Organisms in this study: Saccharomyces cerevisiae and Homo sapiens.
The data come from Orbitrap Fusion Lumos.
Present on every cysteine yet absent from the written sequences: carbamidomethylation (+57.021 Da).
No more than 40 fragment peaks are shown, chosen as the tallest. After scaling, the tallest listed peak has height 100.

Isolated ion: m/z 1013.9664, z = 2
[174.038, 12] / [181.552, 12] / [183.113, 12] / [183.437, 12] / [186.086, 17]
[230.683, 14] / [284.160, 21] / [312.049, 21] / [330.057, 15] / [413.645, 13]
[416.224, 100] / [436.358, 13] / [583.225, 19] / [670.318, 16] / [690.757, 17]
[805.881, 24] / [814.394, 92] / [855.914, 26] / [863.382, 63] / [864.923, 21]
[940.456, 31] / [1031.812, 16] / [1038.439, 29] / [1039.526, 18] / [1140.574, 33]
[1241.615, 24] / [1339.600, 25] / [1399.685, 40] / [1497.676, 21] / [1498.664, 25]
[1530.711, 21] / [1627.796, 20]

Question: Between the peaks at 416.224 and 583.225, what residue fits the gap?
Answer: Observed difference: 167.001. Matching residue: serine (S) with phosphorylation. Residue mass: 166.998.

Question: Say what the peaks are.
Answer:
y4 416.22
y5 +S[+79.9663] 583.23
y9 1038.44
y12 +TTV 1339.60
y14 +GT 1497.68
y16^2 +PM 863.38
y9-H3PO4 940.46
y10-H3PO4 1039.53
y11-H3PO4 1140.57
y12-H3PO4 1241.62
y14-H3PO4 1399.69
y16-H3PO4 1627.80
y16-H3PO4^2 814.39
y17-H3PO4^2 864.92
b2-H2O 183.11
b3-H2O 284.16
y14 iso1 1498.66

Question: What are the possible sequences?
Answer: VTTPMGTTTVNNNIS[+79.9663]PSGR, 98%

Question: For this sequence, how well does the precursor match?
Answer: theoretical_mz=1013.9668; error=-0.4 ppm.